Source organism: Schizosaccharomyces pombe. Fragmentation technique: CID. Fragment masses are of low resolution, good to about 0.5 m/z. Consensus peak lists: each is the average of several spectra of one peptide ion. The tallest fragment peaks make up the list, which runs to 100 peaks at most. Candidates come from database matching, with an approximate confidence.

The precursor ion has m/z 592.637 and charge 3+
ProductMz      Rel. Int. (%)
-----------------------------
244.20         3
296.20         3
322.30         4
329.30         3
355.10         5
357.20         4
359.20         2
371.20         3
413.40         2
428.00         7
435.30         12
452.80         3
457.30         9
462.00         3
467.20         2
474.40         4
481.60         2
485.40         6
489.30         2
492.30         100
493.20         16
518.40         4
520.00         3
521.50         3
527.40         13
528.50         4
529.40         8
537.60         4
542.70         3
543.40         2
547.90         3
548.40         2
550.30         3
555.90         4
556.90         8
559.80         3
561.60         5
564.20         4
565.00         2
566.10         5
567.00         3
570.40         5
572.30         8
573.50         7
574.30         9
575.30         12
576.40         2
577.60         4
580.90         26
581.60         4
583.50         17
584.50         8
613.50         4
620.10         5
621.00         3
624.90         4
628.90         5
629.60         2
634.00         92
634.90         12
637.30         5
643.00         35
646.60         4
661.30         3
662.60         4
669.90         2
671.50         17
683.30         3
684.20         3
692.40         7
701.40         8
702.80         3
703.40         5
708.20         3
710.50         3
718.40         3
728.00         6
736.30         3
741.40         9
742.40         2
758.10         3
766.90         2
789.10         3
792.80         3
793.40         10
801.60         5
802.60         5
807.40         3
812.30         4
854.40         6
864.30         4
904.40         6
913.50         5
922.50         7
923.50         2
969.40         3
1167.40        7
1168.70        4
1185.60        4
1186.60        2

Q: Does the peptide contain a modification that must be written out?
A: Yes, specifically oxidation on M15.

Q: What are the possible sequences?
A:
* TAAIQQQIDDTVGIM[+15.9949]R	very strong

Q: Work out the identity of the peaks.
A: b3 = 244.20 | b4 = 357.20 | y3 = 435.30 | a5 = 457.30 | y4 = 492.30 | y4 13C = 493.20 | y5-NH3 = 574.30 | b12-H2O++ = 634.00 | b12++ = 643.00 | b13++ = 671.50 | y6 = 692.40 | y12-H2O++ = 701.40 | b7 = 741.40 | b7 13C = 742.40 | y13++ = 766.90 | y14-H2O++ = 793.40 | y7 = 807.40 | y8 = 922.50 | y8 13C = 923.50 | b11 = 1185.60 | b11 13C = 1186.60

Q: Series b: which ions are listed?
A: b3, b4, b7, b11, b12 and b13.

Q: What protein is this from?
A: Synaptobrevin homolog 1 (syb1, Q92356), residues 32 to 47.

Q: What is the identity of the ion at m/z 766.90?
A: The peak at m/z 766.90 is y13++: the last 13 residues (IQQQIDDTVGIMR), charge 2+.